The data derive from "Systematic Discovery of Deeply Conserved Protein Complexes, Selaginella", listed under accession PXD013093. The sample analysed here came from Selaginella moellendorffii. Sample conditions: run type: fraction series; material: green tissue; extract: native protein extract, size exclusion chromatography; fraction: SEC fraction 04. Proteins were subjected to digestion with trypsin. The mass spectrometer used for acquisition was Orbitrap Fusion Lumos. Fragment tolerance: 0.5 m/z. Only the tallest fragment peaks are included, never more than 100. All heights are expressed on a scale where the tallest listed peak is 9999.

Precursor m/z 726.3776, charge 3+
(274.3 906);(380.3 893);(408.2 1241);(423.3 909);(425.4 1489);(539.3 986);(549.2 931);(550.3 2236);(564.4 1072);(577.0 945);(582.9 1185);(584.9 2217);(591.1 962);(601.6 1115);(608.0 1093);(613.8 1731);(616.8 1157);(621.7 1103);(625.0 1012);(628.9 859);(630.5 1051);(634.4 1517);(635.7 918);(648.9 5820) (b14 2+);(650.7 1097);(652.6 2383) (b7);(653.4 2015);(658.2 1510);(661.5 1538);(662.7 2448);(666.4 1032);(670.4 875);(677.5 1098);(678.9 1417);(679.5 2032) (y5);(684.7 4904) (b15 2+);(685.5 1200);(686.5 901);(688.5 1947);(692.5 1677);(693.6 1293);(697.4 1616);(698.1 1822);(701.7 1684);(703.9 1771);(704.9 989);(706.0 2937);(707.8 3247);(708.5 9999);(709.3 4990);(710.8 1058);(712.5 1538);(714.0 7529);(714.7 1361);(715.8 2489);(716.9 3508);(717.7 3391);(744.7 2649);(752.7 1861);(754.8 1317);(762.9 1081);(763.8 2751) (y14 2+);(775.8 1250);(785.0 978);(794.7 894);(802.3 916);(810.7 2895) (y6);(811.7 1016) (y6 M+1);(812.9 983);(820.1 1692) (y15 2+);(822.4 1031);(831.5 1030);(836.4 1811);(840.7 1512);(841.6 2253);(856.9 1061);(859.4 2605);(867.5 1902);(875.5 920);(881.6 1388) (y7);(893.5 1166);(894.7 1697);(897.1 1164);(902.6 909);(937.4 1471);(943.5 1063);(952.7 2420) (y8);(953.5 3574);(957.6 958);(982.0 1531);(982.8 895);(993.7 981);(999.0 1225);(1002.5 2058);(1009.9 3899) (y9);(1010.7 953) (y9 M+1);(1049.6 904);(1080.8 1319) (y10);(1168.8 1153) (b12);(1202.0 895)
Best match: VSGPVVIAENMAGAAMYELVR (confidence 90%)
Modifications: none
Molecular formula: C95H157N25O29S2
Calculated mass: 2176.1020 Da
Explained intensity: 19%
Cleavages seen: 8 of 20
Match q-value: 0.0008
Species: Selaginella moellendorffii
Order not fixed by the main ion series: V1-V6, A8-M11, Y17-R21